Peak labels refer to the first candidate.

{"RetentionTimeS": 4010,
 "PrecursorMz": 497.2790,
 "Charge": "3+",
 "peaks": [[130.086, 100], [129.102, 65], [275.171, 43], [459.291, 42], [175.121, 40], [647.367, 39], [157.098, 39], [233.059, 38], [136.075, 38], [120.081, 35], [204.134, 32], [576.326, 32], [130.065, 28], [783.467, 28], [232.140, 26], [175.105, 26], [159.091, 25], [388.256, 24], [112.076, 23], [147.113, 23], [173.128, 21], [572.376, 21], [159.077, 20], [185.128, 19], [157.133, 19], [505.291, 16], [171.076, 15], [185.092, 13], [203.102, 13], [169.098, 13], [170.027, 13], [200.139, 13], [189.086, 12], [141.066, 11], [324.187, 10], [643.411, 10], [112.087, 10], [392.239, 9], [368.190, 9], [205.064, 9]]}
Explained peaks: y1-H2O 129.10 | y1-NH3 130.09 | y1 147.11 | a2 175.11 | b2-H2O 185.09 | b2 203.10 | y2 204.13 | y3 275.17 | y4 388.26 | y9-H2O²⁺ 392.24 | y5 459.29 | y6 572.38 | y7 643.41 | y9-H2O 783.47
ID: TTTSANLGTALALAGK, probability 0.99
Elemental formula: C63H112N18O23
Monoisotopic mass: 1488.8148 Da
Share of listed intensity explained: 44%
Backbone bonds with an ion: 8 of 15
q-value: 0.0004
Protein match: Septum site-determining protein MinD (minD, A0A0B6A7D0)
Residues whose order the peaks leave open: T3-T9

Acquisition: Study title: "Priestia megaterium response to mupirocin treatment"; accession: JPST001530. Derived from Priestia megaterium NBRC 15308 = ATCC 14581. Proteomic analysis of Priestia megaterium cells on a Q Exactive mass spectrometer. Experimental condition: strain: NBRC 15308 (ATCC 14581). The sample was digested using trypsin. Note that the instrument was Q Exactive.